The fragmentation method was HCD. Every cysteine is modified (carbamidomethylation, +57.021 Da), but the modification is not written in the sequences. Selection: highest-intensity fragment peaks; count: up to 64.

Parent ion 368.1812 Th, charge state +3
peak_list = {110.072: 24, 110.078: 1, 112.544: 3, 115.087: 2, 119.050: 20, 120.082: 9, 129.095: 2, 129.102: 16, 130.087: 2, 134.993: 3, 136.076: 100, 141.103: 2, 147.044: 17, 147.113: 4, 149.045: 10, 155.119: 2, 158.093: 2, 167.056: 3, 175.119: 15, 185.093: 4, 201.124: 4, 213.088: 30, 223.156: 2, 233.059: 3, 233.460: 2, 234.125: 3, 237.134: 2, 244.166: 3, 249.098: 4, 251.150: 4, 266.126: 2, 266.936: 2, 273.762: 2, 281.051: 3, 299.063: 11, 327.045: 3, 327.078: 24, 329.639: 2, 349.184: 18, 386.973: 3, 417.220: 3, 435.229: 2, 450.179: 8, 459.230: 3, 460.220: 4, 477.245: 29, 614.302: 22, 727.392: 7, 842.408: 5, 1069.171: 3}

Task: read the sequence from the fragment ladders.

Neutral precursor mass: 1101.522 Da, from m/z 368.1812 at charge 3+.

y ladder, read from the C-terminal end, beginning with water plus a proton (19.018):
y1 175.119: +156.101 = R
y3 349.184: +174.065 = possibly S + S
y4 477.245: +128.061 = Q
y5 614.302: +137.057 = H
y6 727.392: +113.090 = L/I
y7 842.408: +115.016 = D
From the final y ion to the whole peptide (MH+): 260.12 = maybe L/I + M(+15.99), or P + Y; order not shown

Reading, N- to C-terminus: [260.12 Da]DLHQ[174.065 Da]R (unresolved stretches are given as masses). L is written for L/I.

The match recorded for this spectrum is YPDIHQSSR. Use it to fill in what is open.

- YP: calculated 260.116, observed 260.12
- SS: calculated 174.064, observed 174.065
Its calculated mass is 1101.520 Da, and the precursor gives 1101.522.

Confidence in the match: 0.99
Labelled peaks: 110.07 = imm. H, 136.08 = imm. Y, 158.09 = y1-NH3, 175.12 = y1, 185.09 = internal PD-CO, 213.09 = internal PD, 223.16 = internal IH-CO, 251.15 = internal IH, 266.13 = internal HQ, 349.18 = y3, 459.23 = y4-H2O, 460.22 = y4-NH3, 477.25 = y4, 614.30 = y5, 727.39 = y6, 842.41 = y7